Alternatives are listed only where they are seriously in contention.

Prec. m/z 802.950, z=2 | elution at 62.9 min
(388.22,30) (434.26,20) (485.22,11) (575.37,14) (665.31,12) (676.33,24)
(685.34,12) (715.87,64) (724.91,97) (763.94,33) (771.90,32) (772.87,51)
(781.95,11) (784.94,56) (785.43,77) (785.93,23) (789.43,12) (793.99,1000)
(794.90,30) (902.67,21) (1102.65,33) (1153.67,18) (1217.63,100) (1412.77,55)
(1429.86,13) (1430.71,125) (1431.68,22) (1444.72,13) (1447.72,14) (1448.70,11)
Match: [TMTpro]-ELEIIAEDGRR
Probability correct: 0.99
Close rivals: none
Modifications: a TMTpro tag on the N-terminus | Calculated mass: 1603.8854 Da | From protein: RNA polymerase sigma factor SigA (sigA, A0A291QGY4) | Species: Streptomyces formicae | Stretches of unproven order: L2-E3, A6-E7, G9-R10
Fragment ions:
388.22	y3
434.26	b1
485.22	y4-H2O
676.33	b3
685.34	y6-H2O
715.87	b10 2+
789.43	b4
793.99	p-H2O 2+
902.67	b5
1102.65	b7
1217.63	b8
1412.77	b10-H2O
1430.71	b10
1431.68	b10 M+1

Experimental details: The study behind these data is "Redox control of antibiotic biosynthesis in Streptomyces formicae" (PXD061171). Species: Streptomyces formicae. The sample: material: whole-cell biomass; medium: SFM agar; time: 5 days growth. Protease used: trypsin. The instrument in this experiment was Orbitrap Eclipse; ions were fragmented by CID. Fragment masses are of low resolution, good to about 0.5 m/z.